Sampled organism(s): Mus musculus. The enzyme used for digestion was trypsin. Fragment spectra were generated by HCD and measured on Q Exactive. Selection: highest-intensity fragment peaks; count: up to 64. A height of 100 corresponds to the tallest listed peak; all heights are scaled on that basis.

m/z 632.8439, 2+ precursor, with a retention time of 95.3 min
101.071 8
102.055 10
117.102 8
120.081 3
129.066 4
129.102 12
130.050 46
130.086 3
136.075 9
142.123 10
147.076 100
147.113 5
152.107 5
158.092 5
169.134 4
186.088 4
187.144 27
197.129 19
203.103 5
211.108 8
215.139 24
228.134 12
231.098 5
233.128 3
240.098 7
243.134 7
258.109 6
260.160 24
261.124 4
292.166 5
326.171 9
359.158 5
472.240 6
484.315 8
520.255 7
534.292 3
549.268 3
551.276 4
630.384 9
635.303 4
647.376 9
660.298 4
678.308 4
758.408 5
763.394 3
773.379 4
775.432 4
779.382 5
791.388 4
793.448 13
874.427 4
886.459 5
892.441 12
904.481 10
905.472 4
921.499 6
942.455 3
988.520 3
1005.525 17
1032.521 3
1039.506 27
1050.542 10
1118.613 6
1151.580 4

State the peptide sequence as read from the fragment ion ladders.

The precursor ion (m/z 632.8439, charge 2+) has a neutral mass of 1263.673 Da.

y ladder from the C-terminus, baseline water + proton = 19.018:
y1 147.076: +128.058 = Q
y2 260.160: +113.084 = L/I
y ion 630.384: +370.224 = residues not identified by this step
y ion 793.448: +163.064 = Y
y ion 921.499: +128.051 = Q
y ion 1050.542: +129.043 = E
Step from the last y ion to MH+: 214.14 = possibly L/I + T (order not shown)

The b series is read from the N-terminus and starts from a proton (1.007):
b2 215.139: +214.132 = possibly L/I + T (order not shown)
b4 472.240: +257.101 = possibly A + W, or C(+57.02) + P, or E + Q (order not shown)
b5 635.303: +163.063 = Y
b6 763.394: +128.091 = K
b7 892.441: +129.047 = E
b8 1005.525: +113.084 = L/I
b9 1118.613: +113.088 = L/I
Subtracting water and the last b ion from MH+: 128.06 = Q

So far the sequence reads {214.132}EQYKELLQ, with masses in place of the unread parts. L stands for leucine or isoleucine, which have the same mass.

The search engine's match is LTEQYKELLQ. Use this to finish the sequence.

214.132 Da is LT, whose residues add up to 214.132.
Whole peptide: calculated 1263.671 Da, measured 1263.673.

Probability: 99%
Peak annotations: 101.071 immonium Q, 102.055 immonium E, 129.066 y1-H2O, 130.050 y1-NH3, 136.075 immonium Y, 147.076 y1, 187.144 a2, 197.129 b2-H2O, 203.103 int TE-CO, 215.139 b2, 231.098 int TE, 240.098 int EQ-H2O, 243.134 y2-NH3, 258.109 int EQ, 260.160 y2, 292.166 int YK, 326.171 b3-H2O, 359.158 int TEQ, 472.240 b4, 484.315 int KELL, 534.292 int YKEL, 549.268 int EQYK, 630.384 y5, 635.303 b5, 763.394 b6, 775.432 y6-H2O, 793.448 y6, 874.427 b7-H2O, 892.441 b7, 904.481 y7-NH3, 921.499 y7, 1005.525 b8, 1050.542 y8, 1118.613 b9